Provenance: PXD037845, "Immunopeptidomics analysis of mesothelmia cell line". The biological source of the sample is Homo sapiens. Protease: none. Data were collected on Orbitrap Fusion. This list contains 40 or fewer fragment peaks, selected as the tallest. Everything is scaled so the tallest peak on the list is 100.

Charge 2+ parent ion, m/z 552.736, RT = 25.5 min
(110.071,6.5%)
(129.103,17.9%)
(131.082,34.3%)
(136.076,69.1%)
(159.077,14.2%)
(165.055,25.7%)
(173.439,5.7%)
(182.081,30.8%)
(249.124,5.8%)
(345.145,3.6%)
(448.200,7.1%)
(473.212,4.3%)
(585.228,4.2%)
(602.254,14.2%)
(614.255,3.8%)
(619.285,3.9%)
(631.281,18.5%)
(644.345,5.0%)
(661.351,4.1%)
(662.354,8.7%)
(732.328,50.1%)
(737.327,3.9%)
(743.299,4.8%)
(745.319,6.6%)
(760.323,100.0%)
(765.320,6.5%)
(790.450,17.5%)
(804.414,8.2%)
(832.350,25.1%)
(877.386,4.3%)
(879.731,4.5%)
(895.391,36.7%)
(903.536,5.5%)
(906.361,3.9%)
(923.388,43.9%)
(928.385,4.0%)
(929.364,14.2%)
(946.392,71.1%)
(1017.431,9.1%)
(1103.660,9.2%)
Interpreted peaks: 182.081: y1 +Y, 345.145: y2 +Y, 745.319: y5 +RDE, 832.350: y6 +S, 946.392: y7 +N, 1017.431: y8 +A, 159.077: b2 +SA, 631.281: b6, 760.323: b7 +E, 923.388: b8 +Y, 928.385: y7-H2O, 929.364: y7-NH3, 614.255: b6-NH3, 743.299: b7-NH3, 906.361: b8-NH3, 131.082: a2, 732.328: a7, 895.391: a8, 473.212: internal NSRD, 136.076: immonium Y
First choice: SANSRDEYY [0.99]
Modified residues: none; Bond coverage: 7 of 8; Order not shown by the fragments: R5-D6